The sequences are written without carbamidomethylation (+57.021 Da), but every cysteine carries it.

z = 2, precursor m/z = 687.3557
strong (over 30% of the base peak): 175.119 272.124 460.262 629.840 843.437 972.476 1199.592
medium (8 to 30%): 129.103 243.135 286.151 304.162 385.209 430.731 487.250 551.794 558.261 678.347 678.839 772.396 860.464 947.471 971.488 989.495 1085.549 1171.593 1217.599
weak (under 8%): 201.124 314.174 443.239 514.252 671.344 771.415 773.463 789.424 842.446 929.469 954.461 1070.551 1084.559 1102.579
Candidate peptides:
* DGVIEATLDRER | 99%
Molecular formula: C56H96N18O22 | Bond coverage: 8 of 11 | Source protein: PCI domain-containing protein (SMACR_03664, A0A8S9A1V5) | Protein's organism: Sordaria macrospora | Precursor neutral mass: 1372.697 Da
Annotation: 629.84 -> y11^2; 460.26 -> y3; 272.12 -> b3; 175.12 -> y1; 972.48 -> y8-NH3; 843.44 -> y7-NH3; 1199.59 -> b11; 430.73 -> y7^2; 772.40 -> y6-NH3; 989.50 -> y8; 1085.55 -> y9-NH3; 971.49 -> y8-H2O; 304.16 -> y2; 243.14 -> int(IE); 1171.59 -> a11; 678.35 -> parent-H2O^2; 551.79 -> y9^2; 860.46 -> y7; 286.15 -> y2-H2O; 385.21 -> b4; 678.84 -> parent-NH3^2; 558.26 -> y4-NH3; 671.34 -> y5-NH3; 1102.58 -> y9; 789.42 -> y6; 514.25 -> b5; 1070.55 -> b10; 443.24 -> y3-NH3; 771.42 -> y6-H2O; 842.45 -> y7-H2O; 314.17 -> int(IEA)

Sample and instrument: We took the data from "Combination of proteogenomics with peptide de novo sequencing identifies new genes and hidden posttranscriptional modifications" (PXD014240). The sample was taken from Sordaria macrospora. Experimental condition: strain: R19027 (wild type); genotype: wild type; genome: PRJNA391581; material: mycelium; time: 7 days; medium: BMM liquid medium; method: trypsin digestion, pH 8. enzyme=trypsin.